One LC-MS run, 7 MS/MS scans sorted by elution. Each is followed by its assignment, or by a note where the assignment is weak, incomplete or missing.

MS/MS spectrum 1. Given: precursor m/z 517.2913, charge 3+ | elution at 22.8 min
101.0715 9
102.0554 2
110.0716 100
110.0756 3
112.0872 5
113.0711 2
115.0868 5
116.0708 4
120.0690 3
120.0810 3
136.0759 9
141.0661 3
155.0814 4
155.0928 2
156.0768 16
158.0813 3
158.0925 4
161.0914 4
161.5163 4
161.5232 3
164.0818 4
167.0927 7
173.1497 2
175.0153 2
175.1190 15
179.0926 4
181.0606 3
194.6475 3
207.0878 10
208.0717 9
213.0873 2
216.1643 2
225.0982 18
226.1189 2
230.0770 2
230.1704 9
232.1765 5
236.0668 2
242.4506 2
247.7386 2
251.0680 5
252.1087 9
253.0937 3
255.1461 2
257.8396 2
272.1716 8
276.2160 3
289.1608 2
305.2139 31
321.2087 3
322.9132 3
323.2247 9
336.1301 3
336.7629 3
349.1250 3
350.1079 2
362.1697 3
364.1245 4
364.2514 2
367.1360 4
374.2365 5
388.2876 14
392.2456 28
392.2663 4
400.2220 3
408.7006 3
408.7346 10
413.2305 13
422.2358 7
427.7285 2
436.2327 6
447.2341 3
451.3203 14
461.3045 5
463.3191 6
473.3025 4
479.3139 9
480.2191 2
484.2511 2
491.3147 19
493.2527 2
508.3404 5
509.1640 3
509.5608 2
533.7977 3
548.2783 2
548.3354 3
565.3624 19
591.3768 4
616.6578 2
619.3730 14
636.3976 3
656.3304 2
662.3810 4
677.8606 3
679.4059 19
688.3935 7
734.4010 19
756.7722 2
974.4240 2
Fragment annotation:
101.0715,immonium Q
110.0716,immonium H
225.0982,int N[Deamidated]H-CO
252.1087,int HN
253.0937,int N[Deamidated]H
305.2139,intact tag
364.2514,a1
367.1360,int N[Deamidated]HN
392.2456,b1
400.2220,y4-NH3 2+
408.7346,y4 2+
436.2327,b5 2+
451.3203,y1
463.3191,a2
473.3025,b2-H2O
480.2191,int VQN[Deamidated]H
484.2511,b6-H2O 2+
491.3147,b2
493.2527,b6 2+
548.3354,y2-NH3
565.3624,y2
591.3768,a3
619.3730,b3
662.3810,y3-NH3
679.4059,y3
734.4010,b4
Likeliest peptide: [TMTpro]-SVQN[Deamidated]HNNK[TMTpro] (near certain)
Molecular formula: C53[13C]14H110N16[15N]4O21; Calculated mass: 1548.8505 Da; Error: +1.0 ppm; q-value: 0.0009

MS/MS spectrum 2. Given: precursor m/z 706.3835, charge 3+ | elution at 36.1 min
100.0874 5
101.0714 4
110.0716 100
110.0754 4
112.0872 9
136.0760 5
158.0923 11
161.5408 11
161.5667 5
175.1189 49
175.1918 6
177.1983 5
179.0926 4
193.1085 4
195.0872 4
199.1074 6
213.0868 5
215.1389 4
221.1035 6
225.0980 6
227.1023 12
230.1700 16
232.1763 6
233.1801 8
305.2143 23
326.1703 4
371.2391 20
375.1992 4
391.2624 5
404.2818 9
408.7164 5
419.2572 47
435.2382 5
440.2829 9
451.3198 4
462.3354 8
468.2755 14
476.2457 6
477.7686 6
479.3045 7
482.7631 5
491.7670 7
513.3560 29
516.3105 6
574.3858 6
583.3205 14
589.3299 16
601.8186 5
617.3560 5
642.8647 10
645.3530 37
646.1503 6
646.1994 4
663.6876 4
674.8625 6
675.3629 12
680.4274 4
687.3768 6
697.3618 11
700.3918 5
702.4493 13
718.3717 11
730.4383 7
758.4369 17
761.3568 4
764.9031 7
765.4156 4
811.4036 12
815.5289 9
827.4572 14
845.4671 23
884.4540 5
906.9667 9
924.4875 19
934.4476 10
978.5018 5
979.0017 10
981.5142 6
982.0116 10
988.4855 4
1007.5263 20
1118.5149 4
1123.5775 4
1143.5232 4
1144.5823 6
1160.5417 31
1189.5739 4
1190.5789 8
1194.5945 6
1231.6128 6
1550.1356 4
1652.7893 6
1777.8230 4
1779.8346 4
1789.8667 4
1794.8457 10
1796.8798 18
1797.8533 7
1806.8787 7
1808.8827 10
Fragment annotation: no ion series assigned
Likeliest peptide: unknown

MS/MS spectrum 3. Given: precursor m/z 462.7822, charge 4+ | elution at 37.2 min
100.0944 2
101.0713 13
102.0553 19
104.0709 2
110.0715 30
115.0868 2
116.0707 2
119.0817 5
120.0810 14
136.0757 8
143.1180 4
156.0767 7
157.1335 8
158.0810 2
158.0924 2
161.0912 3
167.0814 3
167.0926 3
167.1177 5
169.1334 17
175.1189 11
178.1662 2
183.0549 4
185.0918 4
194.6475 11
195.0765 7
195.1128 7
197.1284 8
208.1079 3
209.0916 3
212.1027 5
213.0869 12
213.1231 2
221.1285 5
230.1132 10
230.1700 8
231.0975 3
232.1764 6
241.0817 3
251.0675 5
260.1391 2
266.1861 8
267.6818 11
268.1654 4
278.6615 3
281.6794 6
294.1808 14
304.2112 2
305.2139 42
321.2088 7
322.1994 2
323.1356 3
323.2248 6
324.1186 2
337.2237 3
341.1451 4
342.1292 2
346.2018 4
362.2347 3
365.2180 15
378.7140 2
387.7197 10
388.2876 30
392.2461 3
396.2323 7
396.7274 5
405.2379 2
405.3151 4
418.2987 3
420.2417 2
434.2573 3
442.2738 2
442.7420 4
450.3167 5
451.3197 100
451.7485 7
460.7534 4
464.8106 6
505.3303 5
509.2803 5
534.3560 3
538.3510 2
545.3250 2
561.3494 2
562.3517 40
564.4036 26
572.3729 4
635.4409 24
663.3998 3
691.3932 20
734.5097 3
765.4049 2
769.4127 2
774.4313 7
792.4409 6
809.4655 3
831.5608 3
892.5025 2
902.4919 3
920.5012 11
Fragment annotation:
101.0713,immonium Q
102.0553,immonium E
268.1654,int PVA
281.6794,b2 2+
294.1808,int PPV
305.2139,intact tag
346.2018,b3 2+
365.2180,int PPVA
387.7197,b4-H2O 2+
396.7274,b4 2+
405.3151,a1
451.3197,y1
451.7485,b5-H2O 2+
460.7534,b5 2+
464.8106,y6 2+
509.2803,b6 2+
534.3560,a2
545.3250,b2-NH3
562.3517,b2
564.4036,y2
635.4409,y3
663.3998,a3
691.3932,b3
734.5097,y4
774.4313,b4-H2O
792.4409,b4
831.5608,y5
892.5025,a5
902.4919,b5-H2O
920.5012,b5
Likeliest peptide: K[TMTpro]EETQPPVALK[TMTpro] (very likely)
Molecular formula: C71[13C]14H144N16[15N]4O24; Calculated mass: 1847.1013 Da; Error: -0.9 ppm; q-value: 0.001

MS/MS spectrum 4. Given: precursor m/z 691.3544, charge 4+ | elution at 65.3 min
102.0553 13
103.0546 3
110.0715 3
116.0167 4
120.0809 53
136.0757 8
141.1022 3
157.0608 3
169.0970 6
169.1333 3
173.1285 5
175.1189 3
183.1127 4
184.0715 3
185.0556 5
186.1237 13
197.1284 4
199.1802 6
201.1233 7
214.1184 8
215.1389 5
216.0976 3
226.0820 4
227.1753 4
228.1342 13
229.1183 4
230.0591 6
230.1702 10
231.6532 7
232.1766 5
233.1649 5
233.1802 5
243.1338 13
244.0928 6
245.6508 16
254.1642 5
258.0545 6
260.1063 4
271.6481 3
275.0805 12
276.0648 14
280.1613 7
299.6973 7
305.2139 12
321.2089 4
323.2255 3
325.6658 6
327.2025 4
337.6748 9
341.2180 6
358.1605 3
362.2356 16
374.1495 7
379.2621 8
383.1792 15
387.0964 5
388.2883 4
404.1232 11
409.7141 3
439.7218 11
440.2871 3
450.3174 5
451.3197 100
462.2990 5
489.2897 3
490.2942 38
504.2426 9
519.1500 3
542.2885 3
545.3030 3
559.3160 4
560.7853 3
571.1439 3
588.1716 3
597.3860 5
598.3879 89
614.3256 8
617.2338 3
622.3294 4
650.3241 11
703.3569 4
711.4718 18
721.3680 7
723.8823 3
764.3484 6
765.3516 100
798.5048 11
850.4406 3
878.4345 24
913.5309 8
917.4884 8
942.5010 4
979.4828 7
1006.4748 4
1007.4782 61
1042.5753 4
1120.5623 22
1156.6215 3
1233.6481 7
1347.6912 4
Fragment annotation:
102.0553,immonium E
120.0809,immonium F
173.1285,int SL-CO
183.1127,int SL-H2O
186.1237,int NV-CO
199.1802,int LI-CO
201.1233,int SL
214.1184,int NV
215.1389,int LE-CO
216.0976,int NE-CO
226.0820,int NE-H2O
227.1753,int LI
228.1342,int IN
229.1183,int DL
243.1338,int LE
244.0928,int NE
260.1063,int VC[Carbamidomethyl]
275.0805,int C[Carbamidomethyl]N
276.0648,int C[Carbamidomethyl]D
299.6973,y2 2+
305.2139,intact tag
327.2025,int INV
341.2180,int LIN
358.1605,int DLE
362.2356,b1
374.1495,int NVC[Carbamidomethyl]
404.1232,int QC[Carbamidomethyl]D
440.2871,int LINV
451.3197,y1
462.2990,a2
490.2942,b2
519.1500,int C[Carbamidomethyl]NEN[Deamidated]
598.3879,y2
622.3294,a3
650.3241,b3
711.4718,y3
765.3516,b4
798.5048,y4
850.4406,a5
878.4345,b5
913.5309,y5
979.4828,a6
1007.4782,b6
1042.5753,y6
1120.5623,b7
1156.6215,y7
1233.6481,b8
1347.6912,b9
Likeliest peptide: [TMTpro]-GQC[Carbamidomethyl]DLELINVC[Carbamidomethyl]NEN[Deamidated]SLFK[TMTpro] (near certain)
Molecular formula: C106[13C]14H194N26[15N]4O39S2; Calculated mass: 2761.3912 Da; Error: -1.0 ppm; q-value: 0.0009

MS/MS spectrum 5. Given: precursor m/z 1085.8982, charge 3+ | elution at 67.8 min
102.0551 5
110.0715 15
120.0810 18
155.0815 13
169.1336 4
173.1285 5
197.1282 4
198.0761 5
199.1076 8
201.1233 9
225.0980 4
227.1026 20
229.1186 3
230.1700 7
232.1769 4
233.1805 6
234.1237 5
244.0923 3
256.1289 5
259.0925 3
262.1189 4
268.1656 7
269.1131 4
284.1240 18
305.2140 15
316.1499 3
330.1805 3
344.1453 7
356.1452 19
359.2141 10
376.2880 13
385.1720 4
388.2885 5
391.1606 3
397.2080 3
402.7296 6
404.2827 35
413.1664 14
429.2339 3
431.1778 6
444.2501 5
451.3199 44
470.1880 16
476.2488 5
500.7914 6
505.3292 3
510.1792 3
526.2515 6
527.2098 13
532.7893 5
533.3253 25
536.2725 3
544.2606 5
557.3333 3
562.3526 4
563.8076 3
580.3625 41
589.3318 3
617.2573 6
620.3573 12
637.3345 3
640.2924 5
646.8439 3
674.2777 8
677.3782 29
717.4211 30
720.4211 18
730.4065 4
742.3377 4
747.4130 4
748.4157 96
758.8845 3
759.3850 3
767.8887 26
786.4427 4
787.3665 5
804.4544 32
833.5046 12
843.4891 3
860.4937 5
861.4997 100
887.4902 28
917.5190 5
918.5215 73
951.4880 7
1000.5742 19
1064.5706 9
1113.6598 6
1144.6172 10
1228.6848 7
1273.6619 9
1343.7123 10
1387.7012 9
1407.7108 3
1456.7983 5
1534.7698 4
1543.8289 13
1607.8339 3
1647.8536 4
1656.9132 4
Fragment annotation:
102.0551,immonium E
110.0715,immonium H
120.0810,immonium F
155.0815,int GP
173.1285,int LS-CO
199.1076,int PE-CO
201.1233,int LS
225.0980,int SH
227.1026,int PE
229.1186,int LD
234.1237,int NF-CO
244.0923,int EN
259.0925,int EE
262.1189,int NF
268.1656,int LGP
284.1240,int GPE
305.2140,intact tag
316.1499,int SLD
344.1453,int LDD
356.1452,int PEE
359.2141,y3 2+
376.2880,a1
391.1606,int ENF
397.2080,int LGPE
402.7296,y4 2+
404.2827,b1
413.1664,int GPEE
429.2339,int LSLD
431.1778,int SLDD
444.2501,y5-CH4SO 2+
451.3199,y1
470.1880,int PEEN
476.2488,y5 2+
500.7914,y6-CH4SO 2+
505.3292,a2
532.7893,y6 2+
533.3253,b2
557.3333,y7-CH4SO 2+
562.3526,y2-H2O
580.3625,y2
589.3318,y7 2+
617.2573,int PEENF
620.3573,b3
646.8439,y8 2+
677.3782,b4
717.4211,y3
720.4211,a5
730.4065,b5-H2O
748.4157,b5
786.4427,y4-H2O
804.4544,y4
833.5046,a6
843.4891,b6-H2O
861.4997,b6
887.4902,y5-CH4SO
918.5215,b7
951.4880,y5
1000.5742,y6-CH4SO
1064.5706,y6
1113.6598,y7-CH4SO
1144.6172,b9
1228.6848,y8-CH4SO
1273.6619,b10
1343.7123,y9-CH4SO
1387.7012,b11
1407.7108,y9
1456.7983,y10-CH4SO
1534.7698,b12
1543.8289,y11-CH4SO
1607.8339,y11
1647.8536,b13
1656.9132,y12-CH4SO
Likeliest peptide: [TMTpro]-VESGALGPEENFLSLDDILM[Oxidation]SHEK[TMTpro] as its M+1 isotope (near certain)
Molecular formula: C130[13C]14H230N30[15N]4O48S; Calculated mass: 3253.6674 Da; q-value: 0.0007

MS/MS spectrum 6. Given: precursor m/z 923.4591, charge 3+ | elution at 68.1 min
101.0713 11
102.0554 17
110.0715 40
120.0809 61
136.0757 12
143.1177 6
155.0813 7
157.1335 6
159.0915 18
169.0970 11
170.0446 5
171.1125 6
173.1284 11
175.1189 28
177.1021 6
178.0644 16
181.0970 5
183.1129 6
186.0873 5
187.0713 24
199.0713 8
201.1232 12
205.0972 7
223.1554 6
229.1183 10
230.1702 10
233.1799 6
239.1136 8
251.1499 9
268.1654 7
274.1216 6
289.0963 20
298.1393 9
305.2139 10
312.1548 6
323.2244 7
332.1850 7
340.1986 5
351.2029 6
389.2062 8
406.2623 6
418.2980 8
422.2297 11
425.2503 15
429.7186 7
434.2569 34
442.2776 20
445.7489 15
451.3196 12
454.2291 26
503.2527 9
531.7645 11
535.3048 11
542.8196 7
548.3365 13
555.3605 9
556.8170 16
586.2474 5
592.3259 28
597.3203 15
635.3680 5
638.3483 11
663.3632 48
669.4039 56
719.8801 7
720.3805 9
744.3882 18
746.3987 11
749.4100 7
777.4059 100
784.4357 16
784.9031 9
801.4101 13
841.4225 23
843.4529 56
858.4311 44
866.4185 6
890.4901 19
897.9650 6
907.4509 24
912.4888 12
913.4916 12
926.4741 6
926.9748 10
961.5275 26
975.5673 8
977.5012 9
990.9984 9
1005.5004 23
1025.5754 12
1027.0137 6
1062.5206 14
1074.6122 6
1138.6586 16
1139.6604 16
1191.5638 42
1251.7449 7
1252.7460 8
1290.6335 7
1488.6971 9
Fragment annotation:
102.0554,immonium E
120.0809,immonium F
136.0757,immonium Y
305.2139,intact tag
332.1850,y3 2+
406.2623,a1
422.2297,y5-CH4SO 2+
434.2569,b1
451.3196,y1
454.2291,y5 2+
548.3365,y2
597.3203,b2
663.3632,y3
744.3882,b3
746.3987,y4-CH4SO
801.4101,b4
843.4529,y5-CH4SO
858.4311,b5
907.4509,y5
977.5012,a6
1005.5004,b6
1062.5206,b7
1191.5638,b8
1290.6335,b9
1488.6971,b11-H2O
Likeliest peptide: [TMTpro]-EYFGGFGEVESIELPM[Oxidation]DN[Ammonia-loss]K[TMTpro] (likely)

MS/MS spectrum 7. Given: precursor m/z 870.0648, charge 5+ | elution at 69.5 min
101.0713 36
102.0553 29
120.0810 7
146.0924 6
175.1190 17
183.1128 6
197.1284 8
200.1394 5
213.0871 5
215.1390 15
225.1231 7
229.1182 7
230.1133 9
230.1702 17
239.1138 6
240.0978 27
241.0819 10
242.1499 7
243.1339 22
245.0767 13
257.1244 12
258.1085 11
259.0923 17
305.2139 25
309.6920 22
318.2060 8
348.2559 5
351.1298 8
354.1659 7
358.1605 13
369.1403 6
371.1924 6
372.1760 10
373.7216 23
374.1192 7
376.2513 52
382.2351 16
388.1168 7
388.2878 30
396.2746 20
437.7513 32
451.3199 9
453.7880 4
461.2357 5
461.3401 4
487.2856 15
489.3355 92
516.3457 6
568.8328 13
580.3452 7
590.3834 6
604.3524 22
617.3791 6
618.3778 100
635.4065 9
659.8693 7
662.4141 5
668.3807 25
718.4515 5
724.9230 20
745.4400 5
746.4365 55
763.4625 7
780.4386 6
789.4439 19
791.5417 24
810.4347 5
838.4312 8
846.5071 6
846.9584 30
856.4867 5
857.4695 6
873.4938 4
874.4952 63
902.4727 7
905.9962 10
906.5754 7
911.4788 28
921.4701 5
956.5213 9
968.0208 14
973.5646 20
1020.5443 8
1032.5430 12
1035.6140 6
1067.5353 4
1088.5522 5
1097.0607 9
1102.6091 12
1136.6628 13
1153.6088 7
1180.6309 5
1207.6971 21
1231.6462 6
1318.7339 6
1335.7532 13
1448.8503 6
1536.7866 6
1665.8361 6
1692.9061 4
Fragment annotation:
101.0713,immonium Q
102.0553,immonium E
175.1190,y1
215.1390,int LE-CO
225.1231,int LE-H2O
229.1182,int VE
230.1133,int TQ
240.0978,int EQ-H2O
241.0819,int EE-H2O
242.1499,int QL
243.1339,int LE
245.0767,int ED
257.1244,int QQ
258.1085,int EQ
259.0923,int EE
305.2139,intact tag
348.2559,a1
354.1659,int LEE-H2O
358.1605,int VEE
371.1924,int LEQ
372.1760,int LEE
374.1192,int EDE
376.2513,b1
396.2746,y4 2+
453.7880,y5 2+
461.3401,a2
489.3355,b2
568.8328,y7 2+
580.3452,int M[Oxidation]K[TMTpro]
590.3834,a3
604.3524,y8 2+
618.3778,b3
659.8693,y9-NH3 2+
662.4141,int K[TMTpro]TQ
668.3807,y9 2+
724.9230,y10 2+
746.4365,b4
780.4386,y11-H2O 2+
789.4439,y11 2+
791.5417,y4
810.4347,int EM[Oxidation]K[TMTpro]T
838.4312,int EEM[Oxidation]K[TMTpro]
846.9584,y12 2+
856.4867,b5-H2O
857.4695,b5-NH3
874.4952,b5
902.4727,y13-H2O 2+
905.9962,b10 2+
906.5754,y5
911.4788,y13 2+
956.5213,b11 2+
968.0208,y14 2+
973.5646,b6
1020.5443,b12 2+
1032.5430,y15 2+
1035.6140,y6
1088.5522,y16-NH3 2+
1097.0607,y16 2+
1102.6091,b7
1136.6628,y7
1153.6088,y17 2+
1207.6971,y8
1231.6462,b8
1318.7339,y9-NH3
1335.7532,y9
1448.8503,y10
1692.9061,y12
Likeliest peptide: [TMTpro]-ALEQQVEEM[Oxidation]K[TMTpro]TQLEELEDELQATEDAK[TMTpro]LR as its M+1 isotope (near certain)
Molecular formula: C167[13C]21H313N41[15N]6O66S; Calculated mass: 4344.2828 Da; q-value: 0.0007

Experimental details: Biological source: Homo sapiens. Time-resolved IMPRINTS-CETSA was used to profile changes in protein thermal stability and abundance in HEK293 cells treated with urolithin. Cells from three biological replicates treated with DMSO or urolithin for 30 min, 2 h, 6 h and 12 h were heated and multiplexed with TMT16 labels, and each multiplex was fractionated before LC-MS. Recorded for this sample: strain: HEK293; material: cells; fraction: 8. Proteins were cut into peptides with trypsin. Setup: Q Exactive, HCD.